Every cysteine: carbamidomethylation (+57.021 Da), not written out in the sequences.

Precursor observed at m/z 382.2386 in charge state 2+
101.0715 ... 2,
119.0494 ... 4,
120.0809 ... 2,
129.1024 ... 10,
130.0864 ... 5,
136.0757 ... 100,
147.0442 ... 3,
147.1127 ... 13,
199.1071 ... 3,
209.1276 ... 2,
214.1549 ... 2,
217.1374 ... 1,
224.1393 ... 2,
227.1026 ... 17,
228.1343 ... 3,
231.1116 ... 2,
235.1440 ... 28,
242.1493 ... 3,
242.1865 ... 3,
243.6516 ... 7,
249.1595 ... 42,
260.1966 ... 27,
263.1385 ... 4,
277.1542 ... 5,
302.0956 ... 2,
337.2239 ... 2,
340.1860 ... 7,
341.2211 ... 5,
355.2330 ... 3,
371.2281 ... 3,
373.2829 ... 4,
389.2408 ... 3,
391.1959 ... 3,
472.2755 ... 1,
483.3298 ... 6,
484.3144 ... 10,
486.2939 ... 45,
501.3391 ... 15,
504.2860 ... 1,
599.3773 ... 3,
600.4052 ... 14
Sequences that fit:
1. GIGYLIK: toss-up, 45%
2. GIGYIIK: toss-up, 45%
Mass alone cannot separate the I and L versions.
Assigned peaks, taking the likeliest candidate: 147.1127: y1 +K, 260.1966: y2 +I, 373.2829: y3 +L, 228.1343: b3 +GIG, 391.1959: b4 +Y, 504.2860: b5 +L, 129.1024: y1-H2O, 130.0864: y1-NH3, 242.1865: y2-H2O, 136.0757: immonium Y

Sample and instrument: Sample details: organism: Liquorilactobacillus hordei; strain: TMW 1.1822; material: whole culture cells; treatment: none (single culture); time: 10 hour; medium: water kefir medium. Enzyme: trypsin. Recorded with HCD fragmentation (instrument: Q Exactive HF).